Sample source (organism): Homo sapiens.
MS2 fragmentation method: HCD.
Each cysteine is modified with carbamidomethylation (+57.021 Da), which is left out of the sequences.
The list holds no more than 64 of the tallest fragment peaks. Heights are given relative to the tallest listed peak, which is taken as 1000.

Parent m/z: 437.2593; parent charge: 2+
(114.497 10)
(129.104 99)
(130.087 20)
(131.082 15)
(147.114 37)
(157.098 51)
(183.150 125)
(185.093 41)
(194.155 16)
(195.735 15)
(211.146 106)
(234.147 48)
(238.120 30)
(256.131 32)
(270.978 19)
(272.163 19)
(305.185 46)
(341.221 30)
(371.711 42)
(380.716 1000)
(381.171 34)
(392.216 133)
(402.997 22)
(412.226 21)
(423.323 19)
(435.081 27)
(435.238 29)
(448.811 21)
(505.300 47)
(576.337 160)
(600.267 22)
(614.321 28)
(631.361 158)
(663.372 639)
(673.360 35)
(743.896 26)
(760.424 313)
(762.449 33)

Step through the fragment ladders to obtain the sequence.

The precursor, m/z 437.2593 with charge state 2+, has neutral mass 872.504 Da.

Here is the y series, read from the C-terminus and starting from water plus a proton (19.018):
y1 147.114: +128.096 = K
y2 234.147: +87.033 = S
y3 305.185: +71.038 = A
y4 392.216: +87.031 = S
y5 505.300: +113.084 = L/I
y6 576.337: +71.037 = A
y7 663.372: +87.035 = S
y8 760.424: +97.052 = P
Final y -> MH+: 113.09 = L/I

Sequence matched: LPSALSASK (theoretical mass 872.497 Da). The masses do not tell L from I, so that choice is not read from the ladders.

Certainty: 99%
Explained peaks:
- y1, 147.114
- y2, 234.147
- y3, 305.185
- y4, 392.216
- y5, 505.300
- y6, 576.337
- y7, 663.372
- y8, 760.424
- y8^2, 380.716
- b2, 211.146
- y1-18, 129.104
- y1-17, 130.087
- y8-18^2, 371.711
- a2, 183.150
- internal PS-28, 157.098
- internal PS, 185.093
- internal PSA-18, 238.120
- internal PSA, 256.131
- internal SAL, 272.163